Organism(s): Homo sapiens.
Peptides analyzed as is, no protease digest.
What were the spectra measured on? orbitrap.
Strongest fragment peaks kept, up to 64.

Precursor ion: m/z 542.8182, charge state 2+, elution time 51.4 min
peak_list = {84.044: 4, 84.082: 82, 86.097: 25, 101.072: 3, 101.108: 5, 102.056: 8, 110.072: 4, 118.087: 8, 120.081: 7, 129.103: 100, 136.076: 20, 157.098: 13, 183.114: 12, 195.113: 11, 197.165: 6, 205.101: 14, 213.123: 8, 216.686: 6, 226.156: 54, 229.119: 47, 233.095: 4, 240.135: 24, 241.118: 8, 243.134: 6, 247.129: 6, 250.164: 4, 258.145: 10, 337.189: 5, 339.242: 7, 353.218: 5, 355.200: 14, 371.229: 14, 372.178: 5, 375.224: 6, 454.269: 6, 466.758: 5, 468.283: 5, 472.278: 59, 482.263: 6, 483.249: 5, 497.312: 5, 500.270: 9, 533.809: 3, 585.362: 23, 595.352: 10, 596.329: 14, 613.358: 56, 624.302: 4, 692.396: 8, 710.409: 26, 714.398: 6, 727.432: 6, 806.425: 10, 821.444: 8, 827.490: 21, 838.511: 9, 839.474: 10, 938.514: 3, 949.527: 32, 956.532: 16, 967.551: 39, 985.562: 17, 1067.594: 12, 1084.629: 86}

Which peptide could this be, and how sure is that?
KEIELPKEV
Match probability: 0.99

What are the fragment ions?
E-18 immonium = 84.04, K-17 immonium = 84.08, L/I immonium = 86.10, a1 = 101.11, E immonium = 102.06, y1 = 118.09, internal-PK = 226.16, y2-18 = 229.12, b2-18 = 240.14, b2-17 = 241.12, internal-EI = 243.13, y2 = 247.13, b2 = 258.15, internal-PKE-18 = 337.19, internal-LPK = 339.24, b3-18 = 353.22, internal-PKE = 355.20, b3 = 371.23, internal-EIE = 372.18, y3 = 375.22, y4-18 = 454.27, internal-ELPK = 468.28, y4 = 472.28, b4-18 = 482.26, b4-17 = 483.25, b4 = 500.27, precursor-18^2 = 533.81, y5 = 585.36, b5-18 = 595.35, b5-17 = 596.33, b5 = 613.36, b6-18 = 692.40, b6 = 710.41, y6 = 714.40, y7 = 827.49, b7 = 838.51, y8-18 = 938.51, b8-18 = 949.53, y8 = 956.53, b8 = 967.55, precursor = 1084.63

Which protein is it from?
G-rich sequence factor 1 (GRSF1, Q12849), residues 376 to 384.

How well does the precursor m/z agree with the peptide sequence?
Expected m/z 542.8161; deviation +3.9 ppm.

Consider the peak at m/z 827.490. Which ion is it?
m/z 827.490: y7, the last 7 residues (IELPKEV), charge 1+.

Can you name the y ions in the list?
y1, y2, y3, y4, y5, y6, y7 and y8.